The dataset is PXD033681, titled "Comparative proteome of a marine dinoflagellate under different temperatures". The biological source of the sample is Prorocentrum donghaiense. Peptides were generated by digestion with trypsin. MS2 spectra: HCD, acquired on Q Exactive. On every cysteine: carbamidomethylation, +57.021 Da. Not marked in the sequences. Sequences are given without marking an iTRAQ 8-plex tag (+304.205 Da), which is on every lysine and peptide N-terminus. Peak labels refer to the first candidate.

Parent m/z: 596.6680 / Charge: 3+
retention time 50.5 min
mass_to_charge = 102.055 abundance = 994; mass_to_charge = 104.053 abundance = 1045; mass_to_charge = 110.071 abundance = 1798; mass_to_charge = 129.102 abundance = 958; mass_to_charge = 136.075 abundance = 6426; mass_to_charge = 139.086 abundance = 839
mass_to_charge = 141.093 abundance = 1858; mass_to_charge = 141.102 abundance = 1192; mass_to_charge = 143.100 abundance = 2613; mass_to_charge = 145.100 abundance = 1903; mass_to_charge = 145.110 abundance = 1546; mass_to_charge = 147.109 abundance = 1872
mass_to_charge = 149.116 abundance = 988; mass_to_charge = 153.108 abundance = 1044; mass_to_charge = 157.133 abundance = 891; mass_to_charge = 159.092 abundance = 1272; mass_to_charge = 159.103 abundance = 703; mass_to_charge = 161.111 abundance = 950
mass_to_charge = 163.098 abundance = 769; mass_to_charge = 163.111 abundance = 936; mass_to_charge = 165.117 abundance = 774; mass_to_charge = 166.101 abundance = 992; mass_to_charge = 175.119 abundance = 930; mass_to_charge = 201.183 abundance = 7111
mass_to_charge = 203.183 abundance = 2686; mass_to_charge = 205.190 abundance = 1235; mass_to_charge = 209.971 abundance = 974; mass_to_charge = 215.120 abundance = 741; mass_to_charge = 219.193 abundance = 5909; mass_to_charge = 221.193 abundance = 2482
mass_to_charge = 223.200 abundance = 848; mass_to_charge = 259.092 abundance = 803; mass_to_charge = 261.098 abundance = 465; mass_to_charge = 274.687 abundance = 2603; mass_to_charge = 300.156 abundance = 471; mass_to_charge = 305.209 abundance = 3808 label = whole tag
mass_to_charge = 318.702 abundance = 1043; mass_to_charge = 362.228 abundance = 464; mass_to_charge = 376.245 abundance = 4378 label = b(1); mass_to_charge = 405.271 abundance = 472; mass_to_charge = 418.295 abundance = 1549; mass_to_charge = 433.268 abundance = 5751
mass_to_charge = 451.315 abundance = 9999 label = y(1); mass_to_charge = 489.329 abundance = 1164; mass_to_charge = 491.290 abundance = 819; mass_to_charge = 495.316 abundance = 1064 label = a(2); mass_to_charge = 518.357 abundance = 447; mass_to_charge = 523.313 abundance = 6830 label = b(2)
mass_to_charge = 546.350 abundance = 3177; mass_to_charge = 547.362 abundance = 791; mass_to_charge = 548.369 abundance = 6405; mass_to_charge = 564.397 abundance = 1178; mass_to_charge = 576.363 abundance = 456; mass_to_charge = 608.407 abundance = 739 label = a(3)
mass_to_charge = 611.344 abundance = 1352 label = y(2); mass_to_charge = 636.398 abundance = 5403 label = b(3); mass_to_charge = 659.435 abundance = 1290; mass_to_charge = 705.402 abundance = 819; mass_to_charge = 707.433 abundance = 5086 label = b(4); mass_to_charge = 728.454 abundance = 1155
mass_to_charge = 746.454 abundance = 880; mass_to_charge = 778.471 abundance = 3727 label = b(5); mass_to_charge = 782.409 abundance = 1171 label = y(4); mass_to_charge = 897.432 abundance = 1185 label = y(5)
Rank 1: AFLAALDGNCK, very strong
PTMs: only the fixed ones; Precursor error: -2.2 ppm; Explained intensity: 34%; Cleavages seen: 9 of 10; Precursor neutral mass: 1786.982 Da; Order not fixed by the main ion series: G8-N9